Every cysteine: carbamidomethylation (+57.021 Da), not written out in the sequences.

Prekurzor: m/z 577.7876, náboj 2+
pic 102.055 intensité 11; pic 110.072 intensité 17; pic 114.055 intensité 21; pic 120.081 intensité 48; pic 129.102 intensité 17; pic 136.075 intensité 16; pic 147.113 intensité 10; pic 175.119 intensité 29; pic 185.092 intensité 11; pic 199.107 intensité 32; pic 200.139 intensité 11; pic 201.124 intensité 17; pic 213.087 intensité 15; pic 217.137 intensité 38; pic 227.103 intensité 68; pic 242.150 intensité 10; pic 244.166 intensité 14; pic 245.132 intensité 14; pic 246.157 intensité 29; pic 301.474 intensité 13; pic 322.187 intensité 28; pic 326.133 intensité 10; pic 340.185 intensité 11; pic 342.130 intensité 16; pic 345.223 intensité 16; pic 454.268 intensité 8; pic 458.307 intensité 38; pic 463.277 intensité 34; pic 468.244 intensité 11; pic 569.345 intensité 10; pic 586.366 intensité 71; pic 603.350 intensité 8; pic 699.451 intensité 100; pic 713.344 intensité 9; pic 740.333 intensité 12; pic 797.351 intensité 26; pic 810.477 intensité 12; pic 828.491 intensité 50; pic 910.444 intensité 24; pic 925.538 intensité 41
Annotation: 120.081 (immonium F) | 217.137 (a2) | 175.119 (y1) | 322.187 (y2) | 910.444 (y7) | 245.132 (b2)
Putative peptide: MLLSCIDFR, 0.98
Mods: only the fixed ones | Calculated monoisotopic mass: 1153.5624 Da | Intensity explained: 19% | Cleavages seen: 3 of 8 | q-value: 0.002 | Observed mass: 1153.561 Da

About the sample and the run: The sample originates from Sus scrofa domesticus. The digesting enzyme was trypsin. Measured on Q Exactive HF (HCD).